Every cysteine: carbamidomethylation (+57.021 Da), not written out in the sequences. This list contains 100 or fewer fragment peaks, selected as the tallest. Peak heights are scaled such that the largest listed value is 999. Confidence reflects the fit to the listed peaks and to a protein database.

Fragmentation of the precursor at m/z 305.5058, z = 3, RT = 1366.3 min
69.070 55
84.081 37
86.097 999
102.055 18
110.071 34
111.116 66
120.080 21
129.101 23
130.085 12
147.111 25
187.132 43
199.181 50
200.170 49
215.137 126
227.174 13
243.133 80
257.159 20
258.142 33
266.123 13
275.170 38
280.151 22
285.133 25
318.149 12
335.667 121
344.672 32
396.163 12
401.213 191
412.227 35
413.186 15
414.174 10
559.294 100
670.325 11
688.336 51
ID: ILEFHQK (99%)
Modified residues: none
Molecular formula: C43H67N11O11
Calculated monoisotopic mass: 913.5022 Da
Cleavages seen: 6 of 6
Protein match: FERM, ARHGEF and pleckstrin domain-containing protein 2 (FARP2, O94887)
Location: 200-206
Neutral mass: 913.496 Da
Marked peaks: 86.097 is L/I immonium, 401.213 is y6^2, 215.137 is internal LE-CO, 335.667 is y5-H2O^2, 559.294 is y4, 243.133 is internal LE, 688.336 is y5, 199.181 is a2, 275.170 is y2, 84.081 is K-NH3 immonium, 412.227 is y3, 110.071 is H immonium, 258.142 is y2-NH3, 344.672 is y5^2, 147.111 is y1, 285.133 is internal FH, 129.101 is y1-H2O, 280.151 is y4^2, 120.080 is F immonium, 257.159 is y2-H2O, 102.055 is E immonium, 266.123 is internal HQ, 227.174 is b2, 130.085 is y1-NH3, 396.163 is internal EFH-H2O, 670.325 is y5-H2O, 414.174 is internal EFH

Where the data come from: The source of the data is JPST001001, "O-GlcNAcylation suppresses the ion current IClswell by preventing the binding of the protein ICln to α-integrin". Origin (species): Homo sapiens. The study asks how O-GlcNAcylation of the protein ICln controls the swelling-activated chloride current IClswell and regulatory volume decrease in a human renal cell line. ICln was immunoprecipitated and the gel band analysed by mass spectrometry to find O-GlcNAcylated residues. The deposit holds a single immunoprecipitate band and its identification result. Digestion: trypsin. The instrument in this experiment was Q Exactive.